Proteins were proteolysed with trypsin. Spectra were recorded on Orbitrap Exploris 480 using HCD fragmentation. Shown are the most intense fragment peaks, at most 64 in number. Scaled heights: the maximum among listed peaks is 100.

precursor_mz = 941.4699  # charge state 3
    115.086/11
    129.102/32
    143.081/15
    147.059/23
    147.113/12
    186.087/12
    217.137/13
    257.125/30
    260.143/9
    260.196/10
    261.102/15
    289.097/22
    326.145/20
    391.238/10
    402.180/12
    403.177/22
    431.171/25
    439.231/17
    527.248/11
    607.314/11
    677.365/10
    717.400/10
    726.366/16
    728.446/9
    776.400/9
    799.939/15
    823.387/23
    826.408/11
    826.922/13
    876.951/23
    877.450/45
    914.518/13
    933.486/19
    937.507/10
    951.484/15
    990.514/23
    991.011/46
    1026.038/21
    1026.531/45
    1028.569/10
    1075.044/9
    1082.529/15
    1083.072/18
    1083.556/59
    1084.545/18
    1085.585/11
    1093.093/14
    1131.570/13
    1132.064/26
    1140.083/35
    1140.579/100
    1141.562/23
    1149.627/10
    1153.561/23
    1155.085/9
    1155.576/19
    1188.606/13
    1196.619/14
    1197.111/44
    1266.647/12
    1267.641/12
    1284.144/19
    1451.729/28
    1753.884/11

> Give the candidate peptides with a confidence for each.
AANC(pam)LNNANITTVGQLAMKSESEMLK [0.90]

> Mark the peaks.
991.011 -> y18^2 isotope, 1026.531 -> y19^2 isotope, 877.450 -> y16^2 isotope, 1140.083 -> y21^2, 129.102 -> y1-H2O, 257.125 -> b3, 1451.729 -> y13, 1132.064 -> y21-NH3^2 isotope, 431.171 -> b4, 876.951 -> y16^2, 1153.561 -> y10, 990.514 -> y18^2, 823.387 -> y7, 403.177 -> a4, 1026.038 -> y19^2, 933.486 -> y17^2, 726.366 -> y13^2, 1082.529 -> y9, 143.081 -> b2, 951.484 -> y8, 1196.619 -> y22^2, 1131.570 -> y21-NH3^2, 402.180 -> internal-NC(pam)L, 147.113 -> y1, 1267.641 -> y11 isotope, 1266.647 -> y11, 607.314 -> y5, 115.086 -> a2, 391.238 -> y3, 260.196 -> y2